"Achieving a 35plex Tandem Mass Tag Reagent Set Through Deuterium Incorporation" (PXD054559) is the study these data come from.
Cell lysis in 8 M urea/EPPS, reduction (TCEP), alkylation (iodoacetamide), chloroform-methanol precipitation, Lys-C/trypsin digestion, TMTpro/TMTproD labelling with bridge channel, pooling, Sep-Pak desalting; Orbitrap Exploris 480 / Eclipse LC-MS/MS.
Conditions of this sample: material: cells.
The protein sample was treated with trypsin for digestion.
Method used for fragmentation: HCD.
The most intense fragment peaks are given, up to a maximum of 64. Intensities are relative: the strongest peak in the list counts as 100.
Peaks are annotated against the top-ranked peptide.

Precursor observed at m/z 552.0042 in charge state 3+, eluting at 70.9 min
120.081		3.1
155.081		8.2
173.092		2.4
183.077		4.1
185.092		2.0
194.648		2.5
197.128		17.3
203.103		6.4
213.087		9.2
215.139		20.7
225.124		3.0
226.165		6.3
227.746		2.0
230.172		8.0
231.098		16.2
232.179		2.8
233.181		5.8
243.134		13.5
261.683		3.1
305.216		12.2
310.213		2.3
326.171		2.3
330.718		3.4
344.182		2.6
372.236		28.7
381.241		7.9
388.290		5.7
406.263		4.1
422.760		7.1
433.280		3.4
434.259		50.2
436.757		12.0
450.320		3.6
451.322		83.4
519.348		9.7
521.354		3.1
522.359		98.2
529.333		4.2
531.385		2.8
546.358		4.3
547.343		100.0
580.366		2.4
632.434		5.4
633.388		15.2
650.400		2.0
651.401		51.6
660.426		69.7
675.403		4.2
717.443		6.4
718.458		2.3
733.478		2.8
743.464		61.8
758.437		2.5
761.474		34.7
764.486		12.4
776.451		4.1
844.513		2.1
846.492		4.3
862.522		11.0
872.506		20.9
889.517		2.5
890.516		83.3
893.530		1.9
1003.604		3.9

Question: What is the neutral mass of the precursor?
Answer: Using (m/z − 1.00728) × 3, the mass is 1652.991 Da.

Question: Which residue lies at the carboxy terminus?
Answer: Lysine (K)

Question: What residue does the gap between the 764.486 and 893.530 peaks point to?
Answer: The spacing comes out at 129.044. That corresponds to glutamate (E), residue mass 129.043.

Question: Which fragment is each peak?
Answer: 451.322 is y1 +K(+304.21), 226.165 is y1²⁺, 522.359 is y2 +A, 261.683 is y2²⁺, 651.401 is y3 +E, 764.486 is y4 +L, 893.530 is y5 +E, 434.259 is b1 +(+304.21)-E, 547.343 is b2 +I, 660.426 is b3 +L, 761.474 is b4 +T, 890.516 is b5 +E, 1003.604 is b6 +L, 633.388 is y3-H2O, 529.333 is b2-H2O, 743.464 is b4-H2O, 872.506 is b5-H2O, 406.263 is a1, 519.348 is a2, 632.434 is a3, 733.478 is a4, 862.522 is a5, 197.128 is internal LT-H2O, 203.103 is internal TE-CO, 213.087 is internal TE-H2O, 215.139 is internal LT, 225.124 is internal EL-H2O, 231.098 is internal TE, 243.134 is internal EL, 326.171 is internal LTE-H2O, 344.182 is internal LTE, 305.216 is whole tag

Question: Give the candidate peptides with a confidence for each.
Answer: (+304.21)-EILTELEAK(+304.21) (confidence 0.99)

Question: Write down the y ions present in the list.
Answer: y1, y2, y3, y4 and y5.